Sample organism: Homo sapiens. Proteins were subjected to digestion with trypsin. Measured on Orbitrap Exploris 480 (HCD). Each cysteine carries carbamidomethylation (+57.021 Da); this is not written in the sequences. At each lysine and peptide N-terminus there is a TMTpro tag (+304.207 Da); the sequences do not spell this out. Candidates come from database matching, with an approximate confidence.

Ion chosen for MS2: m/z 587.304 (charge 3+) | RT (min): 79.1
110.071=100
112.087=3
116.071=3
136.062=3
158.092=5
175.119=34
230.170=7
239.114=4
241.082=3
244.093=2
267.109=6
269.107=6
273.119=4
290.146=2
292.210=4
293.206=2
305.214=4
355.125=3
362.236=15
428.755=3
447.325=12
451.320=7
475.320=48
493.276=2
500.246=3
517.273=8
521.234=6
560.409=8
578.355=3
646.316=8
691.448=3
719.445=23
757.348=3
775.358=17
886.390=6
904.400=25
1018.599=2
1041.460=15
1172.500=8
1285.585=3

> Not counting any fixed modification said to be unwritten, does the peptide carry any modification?
No modifications to list.

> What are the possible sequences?
#1 GLIMHEEENLDR - 99%

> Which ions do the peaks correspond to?
H immonium 110.071, b2 475.320, y1 175.119, y7 904.400, b4 719.445, y6 775.358, b1 362.236, y8 1041.460, a2 447.325, y5 646.316, y9 1172.500, a3 560.409, y4 517.273, y8²⁺ 521.234, internal HE 267.109, y7-H2O 886.390, internal MH 269.107, y1-NH3 158.092, intact tag 305.214, internal HE-CO 239.114, y2-NH3 273.119, R-NH3 immonium 112.087, a4 691.448, y10 1285.585, y6-H2O 757.348, b5²⁺ 428.755, y4-NH3 500.246, b6²⁺ 493.276, internal EN 244.093, y2 290.146

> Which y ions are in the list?
y1, y2, y4, y5, y6, y7, y8, y9 and y10.